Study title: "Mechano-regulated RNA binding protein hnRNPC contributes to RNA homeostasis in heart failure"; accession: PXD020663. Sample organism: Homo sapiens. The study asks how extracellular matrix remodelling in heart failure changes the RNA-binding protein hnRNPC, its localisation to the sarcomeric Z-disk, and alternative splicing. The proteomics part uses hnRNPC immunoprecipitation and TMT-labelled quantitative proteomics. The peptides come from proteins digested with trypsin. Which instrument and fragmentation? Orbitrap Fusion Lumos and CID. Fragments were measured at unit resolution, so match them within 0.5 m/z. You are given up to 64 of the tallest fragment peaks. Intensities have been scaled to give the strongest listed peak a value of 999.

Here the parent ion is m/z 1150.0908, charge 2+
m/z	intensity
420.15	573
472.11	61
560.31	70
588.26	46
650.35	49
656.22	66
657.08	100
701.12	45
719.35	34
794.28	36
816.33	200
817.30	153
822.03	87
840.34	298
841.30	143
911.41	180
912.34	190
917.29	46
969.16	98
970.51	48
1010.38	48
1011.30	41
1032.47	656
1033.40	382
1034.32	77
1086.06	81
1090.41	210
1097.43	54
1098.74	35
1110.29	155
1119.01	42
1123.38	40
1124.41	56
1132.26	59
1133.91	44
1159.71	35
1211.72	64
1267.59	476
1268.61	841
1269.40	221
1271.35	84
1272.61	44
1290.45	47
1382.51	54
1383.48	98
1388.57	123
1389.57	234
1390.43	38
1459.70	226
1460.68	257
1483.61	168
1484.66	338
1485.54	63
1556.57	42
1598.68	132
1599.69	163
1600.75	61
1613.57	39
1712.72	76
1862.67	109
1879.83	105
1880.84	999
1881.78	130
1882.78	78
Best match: (+304.21)-DPALDTN(+0.98)GSLVAPSPSPEAR (98%)
Modifications: a TMTpro tag on the N-terminus and deamidation on N7
Calculated mass: 2298.1664 Da
Bond coverage: 11 of 19
Source protein: LIM domain-binding protein 3 (LDB3, O75112)
Residues: 108-127
Species: Homo sapiens
Measured neutral mass: 2298.167 Da
Residues whose order the peaks leave open: P2-A3, G8-L10, P13-S14, P15-S16, P17-R20
Peak identities:
420.15	573	b1
472.11	61	y4
560.31	70	a3
588.26	46	b3
650.35	49	?
656.22	66	y6
657.08	100	?
701.12	45	?
719.35	34	?
794.28	36	?
816.33	200	b5
817.30	153	?
822.03	87	?
840.34	298	y8
841.30	143	y8 isotope
911.41	180	y9
912.34	190	?
917.29	46	b6
969.16	98	?
970.51	48	?
1010.38	48	y10
1011.30	41	?
1032.47	656	b7
1033.40	382	b7 isotope
1034.32	77	?
1086.06	81	?
1090.41	210	?
1097.43	54	?
1098.74	35	?
1110.29	155	?
1119.01	42	?
1123.38	40	?
1124.41	56	?
1132.26	59	?
1133.91	44	?
1159.71	35	?
1211.72	64	?
1267.59	476	y13
1268.61	841	?
1269.40	221	?
1271.35	84	?
1272.61	44	b10-NH3
1290.45	47	?
1382.51	54	y14
1383.48	98	?
1388.57	123	b11
1389.57	234	?
1390.43	38	?
1459.70	226	b12
1460.68	257	b12 isotope
1483.61	168	y15
1484.66	338	?
1485.54	63	?
1556.57	42	?
1598.68	132	y16
1599.69	163	y16 isotope
1600.75	61	?
1613.57	39	?
1712.72	76	?
1862.67	109	?
1879.83	105	y19
1880.84	999	?
1881.78	130	?
1882.78	78	?